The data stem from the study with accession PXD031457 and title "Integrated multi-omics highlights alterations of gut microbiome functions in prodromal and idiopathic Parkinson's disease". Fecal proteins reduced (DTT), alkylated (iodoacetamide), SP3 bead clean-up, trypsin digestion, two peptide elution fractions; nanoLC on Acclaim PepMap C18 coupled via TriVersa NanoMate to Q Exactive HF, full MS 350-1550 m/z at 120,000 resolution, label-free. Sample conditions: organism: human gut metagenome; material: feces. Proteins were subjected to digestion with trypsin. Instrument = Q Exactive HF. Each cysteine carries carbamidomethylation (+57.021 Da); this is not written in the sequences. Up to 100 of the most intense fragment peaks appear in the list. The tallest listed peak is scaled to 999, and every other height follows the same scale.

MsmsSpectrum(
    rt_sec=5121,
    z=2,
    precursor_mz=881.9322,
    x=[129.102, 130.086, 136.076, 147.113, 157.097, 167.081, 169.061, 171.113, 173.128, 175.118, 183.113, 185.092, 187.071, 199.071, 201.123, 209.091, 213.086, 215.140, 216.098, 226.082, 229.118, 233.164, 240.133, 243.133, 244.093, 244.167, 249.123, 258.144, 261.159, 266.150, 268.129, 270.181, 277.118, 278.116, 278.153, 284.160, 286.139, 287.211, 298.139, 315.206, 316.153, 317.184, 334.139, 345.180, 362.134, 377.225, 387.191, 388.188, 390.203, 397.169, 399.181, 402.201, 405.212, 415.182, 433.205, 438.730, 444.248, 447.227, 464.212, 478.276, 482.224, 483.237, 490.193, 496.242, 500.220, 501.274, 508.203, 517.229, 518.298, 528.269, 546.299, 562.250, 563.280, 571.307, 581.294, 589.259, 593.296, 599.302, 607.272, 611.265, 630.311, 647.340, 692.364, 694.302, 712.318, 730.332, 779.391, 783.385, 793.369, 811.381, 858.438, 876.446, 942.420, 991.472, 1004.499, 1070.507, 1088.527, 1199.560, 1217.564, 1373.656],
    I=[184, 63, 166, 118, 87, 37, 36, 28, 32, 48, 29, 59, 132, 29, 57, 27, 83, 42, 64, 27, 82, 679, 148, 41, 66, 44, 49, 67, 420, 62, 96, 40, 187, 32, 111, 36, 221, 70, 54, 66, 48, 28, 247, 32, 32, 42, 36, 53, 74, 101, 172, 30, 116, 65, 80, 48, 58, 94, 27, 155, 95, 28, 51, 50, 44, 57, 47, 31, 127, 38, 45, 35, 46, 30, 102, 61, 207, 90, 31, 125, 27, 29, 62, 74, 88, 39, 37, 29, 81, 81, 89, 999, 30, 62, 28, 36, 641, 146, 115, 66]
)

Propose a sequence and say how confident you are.
- LFEGVEPDPSVDTVMK - 99%

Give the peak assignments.
  876.446 y8
  233.164 a2
  1088.527 y10
  261.159 b2
  334.139 int. FEG
  286.139 int. EGV
  593.296 y5
  277.118 int. FE
  129.102 y1-H2O
  478.276 y4
  1199.560 y11-H2O
  187.071 int. EG
  518.298 a5
  611.265 int. PDPSVD
  147.113 y1
  1217.564 y11
  278.153 y2
  397.169 int. PDPS
  268.129 int. EGV-H2O
  447.227 b4
  599.302 int. PSVDTV
  858.438 y8-H2O
  157.097 int. GV
  213.086 int. PD
  229.118 int. VE
  433.205 int. FEGV
  390.203 b3
  1373.656 y13
  415.182 int. EGVE
  130.086 y1-NH3
  266.150 int. PSV-H2O
  991.472 y9
  692.364 y6
  185.092 int. PS
  201.123 int. TV
  496.242 y9++
  249.123 int. FE-CO
  438.730 y8++
  546.299 b5
  377.225 y3
  779.391 y7
  167.081 int. PS-H2O
  169.061 int. EG-H2O
  1070.507 y10-H2O
  284.160 int. PSV
  173.128 int. TV-CO
  183.113 int. TV-H2O

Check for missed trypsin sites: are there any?
Zero.

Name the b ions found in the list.
b2, b3, b4 and b5.

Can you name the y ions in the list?
y1, y2, y3, y4, y5, y6, y7, y8, y9, y10, y11 and y13.